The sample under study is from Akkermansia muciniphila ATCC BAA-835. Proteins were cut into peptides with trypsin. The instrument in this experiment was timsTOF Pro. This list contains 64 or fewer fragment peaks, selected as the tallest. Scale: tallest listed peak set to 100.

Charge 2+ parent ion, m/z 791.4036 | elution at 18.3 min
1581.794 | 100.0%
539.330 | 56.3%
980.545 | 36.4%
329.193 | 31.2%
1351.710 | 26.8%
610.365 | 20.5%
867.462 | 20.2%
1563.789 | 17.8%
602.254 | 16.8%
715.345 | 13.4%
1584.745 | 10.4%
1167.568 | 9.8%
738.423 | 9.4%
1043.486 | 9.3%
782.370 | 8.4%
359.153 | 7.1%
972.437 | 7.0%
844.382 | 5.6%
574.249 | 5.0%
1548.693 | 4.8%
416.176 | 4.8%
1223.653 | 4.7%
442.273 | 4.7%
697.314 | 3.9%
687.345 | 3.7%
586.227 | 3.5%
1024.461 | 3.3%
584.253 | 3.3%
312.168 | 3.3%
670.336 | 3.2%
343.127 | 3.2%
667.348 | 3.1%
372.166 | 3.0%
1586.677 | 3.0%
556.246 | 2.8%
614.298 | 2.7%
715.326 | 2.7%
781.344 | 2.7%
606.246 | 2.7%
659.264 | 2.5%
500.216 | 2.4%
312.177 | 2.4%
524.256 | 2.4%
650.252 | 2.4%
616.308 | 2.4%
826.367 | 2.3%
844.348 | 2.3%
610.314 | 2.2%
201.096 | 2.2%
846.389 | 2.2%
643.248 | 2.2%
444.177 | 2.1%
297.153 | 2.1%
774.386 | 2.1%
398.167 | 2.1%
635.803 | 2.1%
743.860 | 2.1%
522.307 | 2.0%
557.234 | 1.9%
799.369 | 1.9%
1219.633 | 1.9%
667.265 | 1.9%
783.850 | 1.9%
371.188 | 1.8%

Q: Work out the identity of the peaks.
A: 297.15: internal-QAP, 312.17: y(3)-NH3, 329.19: y(3), 359.15: b(3), 371.19: internal-LEQ, 372.17: internal-QGW, 398.17: b(4)-H2O, 416.18: b(4), 442.27: y(4), 522.31: y(5)-NH3, 539.33: y(5), 584.25: b(5)-H2O, 602.25: b(5), 610.37: y(6), 667.35: y(12)-H2O^2, 687.35: a(6), 715.35: b(6), 738.42: y(7), 826.37: b(7)-H2O, 844.38: b(7), 867.46: y(8), 972.44: b(8), 980.55: y(9), 1043.49: b(9), 1223.65: y(11), 1351.71: y(12), 1581.79: prec

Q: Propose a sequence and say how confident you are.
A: TEQGWLEQAPLPGR [very high, 99%]